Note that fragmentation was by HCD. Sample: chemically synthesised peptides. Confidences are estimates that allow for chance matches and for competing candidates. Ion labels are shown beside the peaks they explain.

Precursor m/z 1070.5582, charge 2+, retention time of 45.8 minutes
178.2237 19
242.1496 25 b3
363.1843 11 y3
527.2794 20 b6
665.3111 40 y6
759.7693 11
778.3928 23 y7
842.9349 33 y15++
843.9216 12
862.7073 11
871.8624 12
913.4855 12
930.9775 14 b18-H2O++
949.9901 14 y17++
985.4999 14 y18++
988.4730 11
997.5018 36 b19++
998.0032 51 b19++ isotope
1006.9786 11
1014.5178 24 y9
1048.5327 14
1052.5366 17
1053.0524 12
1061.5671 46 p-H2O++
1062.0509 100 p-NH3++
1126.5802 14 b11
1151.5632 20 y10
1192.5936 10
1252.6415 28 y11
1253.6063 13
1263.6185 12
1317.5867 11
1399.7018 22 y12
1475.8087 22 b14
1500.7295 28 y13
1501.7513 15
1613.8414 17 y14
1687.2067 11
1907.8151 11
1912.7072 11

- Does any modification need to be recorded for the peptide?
  No.

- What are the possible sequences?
  GIAVDALTFTHHVISNTTDK [99%]

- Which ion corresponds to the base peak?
  The signal at m/z 1062.0509 is annotated p-NH3++: the whole peptide after loss of ammonia.

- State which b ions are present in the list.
  b3, b6, b11, b14 and b19.